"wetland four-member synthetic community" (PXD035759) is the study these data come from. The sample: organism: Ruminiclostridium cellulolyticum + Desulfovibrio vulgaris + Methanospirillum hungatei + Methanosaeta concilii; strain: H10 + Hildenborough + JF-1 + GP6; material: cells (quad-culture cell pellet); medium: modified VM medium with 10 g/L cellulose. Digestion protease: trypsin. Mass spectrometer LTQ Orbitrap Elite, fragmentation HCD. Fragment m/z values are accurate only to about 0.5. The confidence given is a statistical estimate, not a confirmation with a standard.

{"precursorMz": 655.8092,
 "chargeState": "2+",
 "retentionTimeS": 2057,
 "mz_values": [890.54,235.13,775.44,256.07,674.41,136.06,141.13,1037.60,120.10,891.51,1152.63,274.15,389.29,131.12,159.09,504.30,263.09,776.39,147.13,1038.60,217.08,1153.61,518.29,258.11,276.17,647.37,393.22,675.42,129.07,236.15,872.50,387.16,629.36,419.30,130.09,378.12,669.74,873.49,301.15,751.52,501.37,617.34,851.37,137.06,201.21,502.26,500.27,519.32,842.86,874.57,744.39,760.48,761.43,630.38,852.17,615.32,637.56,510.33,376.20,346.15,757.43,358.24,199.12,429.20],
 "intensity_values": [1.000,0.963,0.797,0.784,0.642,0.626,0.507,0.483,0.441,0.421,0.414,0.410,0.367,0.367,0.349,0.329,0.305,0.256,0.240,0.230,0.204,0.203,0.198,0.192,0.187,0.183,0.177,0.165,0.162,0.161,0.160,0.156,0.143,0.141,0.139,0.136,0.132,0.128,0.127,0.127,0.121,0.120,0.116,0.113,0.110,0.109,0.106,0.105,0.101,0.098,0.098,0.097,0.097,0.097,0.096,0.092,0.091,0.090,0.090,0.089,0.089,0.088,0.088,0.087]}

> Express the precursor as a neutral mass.
Take the m/z, subtract 1.00728, multiply what remains by 2, and you get 1309.604 Da.

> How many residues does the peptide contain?
Residues: 12.

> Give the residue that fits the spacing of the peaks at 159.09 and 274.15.
Subtraction gives 115.06, which matches the residue mass of aspartate (D) (115.03).

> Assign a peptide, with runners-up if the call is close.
{"GTDFDTGLDLEK": "99%"}

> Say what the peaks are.
F immonium (120.10), y1-H2O (129.07), a2 (131.12), b2-H2O (141.13), y1 (147.13), b2 (159.09), b3-H2O (256.07), b3 (274.15), y2 (276.17), y3 (389.29), a4 (393.22), y4 (504.30), b5-H2O (518.29), y5 (617.34), y6 (674.41), y6 iso1 (675.42), y7-H2O (757.43), y7 (775.44), y7 iso1 (776.39), y8-H2O (872.50), y8 (890.54), y8 iso1 (891.51), y9 (1037.60), y9 iso1 (1038.60), y10 (1152.63), y10 iso1 (1153.61)

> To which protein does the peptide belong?
Conserved carboxylase region (Ccel_1736, B8I2U4, Ruminiclostridium cellulolyticum), residues 251 to 262.

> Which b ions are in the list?
b2 and b3.

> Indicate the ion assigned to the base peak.
The m/z 890.54 peak is y8, meaning the last 8 residues (DTGLDLEK), charge 1+.

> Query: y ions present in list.
y1, y2, y3, y4, y5, y6, y7, y8, y9 and y10.